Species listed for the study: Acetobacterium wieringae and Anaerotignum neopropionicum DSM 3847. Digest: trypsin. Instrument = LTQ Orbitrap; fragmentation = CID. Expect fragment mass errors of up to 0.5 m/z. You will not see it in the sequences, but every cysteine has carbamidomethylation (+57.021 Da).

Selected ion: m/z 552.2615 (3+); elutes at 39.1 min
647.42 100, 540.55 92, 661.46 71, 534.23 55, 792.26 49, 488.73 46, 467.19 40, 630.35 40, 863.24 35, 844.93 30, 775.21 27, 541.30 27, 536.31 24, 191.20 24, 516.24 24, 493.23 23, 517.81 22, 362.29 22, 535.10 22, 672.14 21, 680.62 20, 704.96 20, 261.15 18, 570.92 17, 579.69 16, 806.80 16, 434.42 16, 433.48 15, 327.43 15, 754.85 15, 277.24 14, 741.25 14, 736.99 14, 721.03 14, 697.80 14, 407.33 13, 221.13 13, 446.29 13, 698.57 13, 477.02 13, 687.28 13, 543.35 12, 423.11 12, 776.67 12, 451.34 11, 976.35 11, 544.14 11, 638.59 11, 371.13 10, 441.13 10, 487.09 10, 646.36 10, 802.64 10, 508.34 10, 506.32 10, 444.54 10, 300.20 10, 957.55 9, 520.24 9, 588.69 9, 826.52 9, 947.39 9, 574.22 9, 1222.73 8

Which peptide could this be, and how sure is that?
1. M[+15.9949]EDSLLASMDIATNK	firm, 99%

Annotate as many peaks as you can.
b12++ 647.42, y6 661.46, y7 792.26, b9-H2O++ 488.73, b8 863.24, y3 362.29, y2 261.15, b14++ or y14++ 754.85, b13++ 697.80, b6-H2O 687.28, y11++ 588.69, b5-H2O 574.22

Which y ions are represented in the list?
y2, y3, y6, y7 and y11.

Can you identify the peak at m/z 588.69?
The peak at m/z 588.69 is the ion y11++, which here means the last 11 residues (LLASMDIATNK), charge 2+.